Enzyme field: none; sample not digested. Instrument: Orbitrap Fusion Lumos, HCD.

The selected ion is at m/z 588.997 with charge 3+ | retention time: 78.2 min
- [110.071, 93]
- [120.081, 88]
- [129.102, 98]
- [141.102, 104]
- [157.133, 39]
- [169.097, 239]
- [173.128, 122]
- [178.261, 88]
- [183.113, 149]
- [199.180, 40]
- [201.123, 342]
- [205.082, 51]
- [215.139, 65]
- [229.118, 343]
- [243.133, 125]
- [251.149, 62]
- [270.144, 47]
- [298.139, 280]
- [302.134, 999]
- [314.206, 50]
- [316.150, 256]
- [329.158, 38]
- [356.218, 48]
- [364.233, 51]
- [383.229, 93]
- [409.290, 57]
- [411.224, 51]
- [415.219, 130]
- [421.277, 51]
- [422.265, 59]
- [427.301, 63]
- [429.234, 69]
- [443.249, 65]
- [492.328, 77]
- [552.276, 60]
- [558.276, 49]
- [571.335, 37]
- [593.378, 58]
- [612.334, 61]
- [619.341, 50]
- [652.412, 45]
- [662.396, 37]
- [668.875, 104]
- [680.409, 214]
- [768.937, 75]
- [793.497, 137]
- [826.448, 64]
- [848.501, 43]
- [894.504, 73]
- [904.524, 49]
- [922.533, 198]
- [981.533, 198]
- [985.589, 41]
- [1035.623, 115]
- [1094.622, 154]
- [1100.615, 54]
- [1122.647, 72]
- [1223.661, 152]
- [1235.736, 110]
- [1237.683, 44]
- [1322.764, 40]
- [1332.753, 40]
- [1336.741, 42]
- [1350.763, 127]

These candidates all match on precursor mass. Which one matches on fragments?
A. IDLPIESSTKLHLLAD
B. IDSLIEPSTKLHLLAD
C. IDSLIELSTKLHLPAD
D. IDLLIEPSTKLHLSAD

C (IDSLIELSTKLHLPAD). Count the b and y ions that match: 4 for A, 11 for B, 18 for C and 4 for D.

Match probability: 99%
Fragment assignments: y(3) 302.134 | b(2) 229.118 | a(2) 201.123 | b(3)-H2O 298.139 | b(3) 316.150 | PA internal 169.097 | y(9) 981.533 | y(10) 1094.622 | y(11) 1223.661 | y(4) 415.219 | b(12) 1350.763 | IE internal 243.133 | y(12)++ 668.875 | PA-CO internal 141.102 | imm H 110.071 | KLHL internal 492.328 | y(14)++ 768.937 | y(8) 894.504 | b(4) 429.234 | IE-CO internal 215.139 | SLIE internal 443.249 | y(15)++ 826.448 | LH internal 251.149 | y(11)++ 612.334 | y(5) 552.276 | b(10) 1100.615 | b(4)-H2O 411.224 | y(2) 205.082 | LHL internal 364.233 | SLI internal 314.206 | LIE internal 356.218 | y(12) 1336.741 | b(12)-H2O 1332.753 | a(12) 1322.764